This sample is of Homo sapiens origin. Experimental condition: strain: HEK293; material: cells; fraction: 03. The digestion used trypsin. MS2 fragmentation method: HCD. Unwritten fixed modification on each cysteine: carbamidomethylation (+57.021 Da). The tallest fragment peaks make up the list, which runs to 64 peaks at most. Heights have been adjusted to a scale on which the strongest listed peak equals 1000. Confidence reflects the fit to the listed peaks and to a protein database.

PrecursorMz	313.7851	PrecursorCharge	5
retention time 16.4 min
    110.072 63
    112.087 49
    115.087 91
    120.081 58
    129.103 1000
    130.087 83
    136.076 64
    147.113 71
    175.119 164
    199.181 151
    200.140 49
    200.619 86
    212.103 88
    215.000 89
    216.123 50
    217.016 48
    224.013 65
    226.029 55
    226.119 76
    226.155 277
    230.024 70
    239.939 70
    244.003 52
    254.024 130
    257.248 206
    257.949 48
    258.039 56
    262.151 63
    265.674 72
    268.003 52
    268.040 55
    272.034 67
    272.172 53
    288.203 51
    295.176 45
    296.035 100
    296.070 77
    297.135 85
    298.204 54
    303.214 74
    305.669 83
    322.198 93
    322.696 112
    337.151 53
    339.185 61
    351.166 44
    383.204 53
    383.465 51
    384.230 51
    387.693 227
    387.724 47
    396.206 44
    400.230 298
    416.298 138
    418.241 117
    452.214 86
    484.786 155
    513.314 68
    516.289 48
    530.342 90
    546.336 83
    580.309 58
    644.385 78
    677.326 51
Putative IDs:
1. QDKPKPNLNNLRK	99%
Elemental formula: C67H117N23O20
Cleavages seen: 6 of 12
Protein match: RAD51-associated protein 1 (RAD51AP1, Q96B01)
Protein positions: 45-57
Precursor neutral mass: 1563.889 Da
Residues the ladder does not order: Q1-K5, P6-L8
Peak identities: 147.113 y1, 303.214 y2, 416.298 y3, 530.342 y4, 265.674 y4²⁺, 644.385 y5, 322.696 y5²⁺, 484.786 y8²⁺, 129.103 y1-H2O, 130.087 y1-NH3, 200.140 y3-NH3²⁺, 513.314 y4-NH3, 452.214 b4-NH3, 226.119 b4-H2O²⁺, 580.309 b5-NH3, 339.185 b6-NH3²⁺, 396.206 b7-NH3²⁺, 112.087 imm(R-NH3)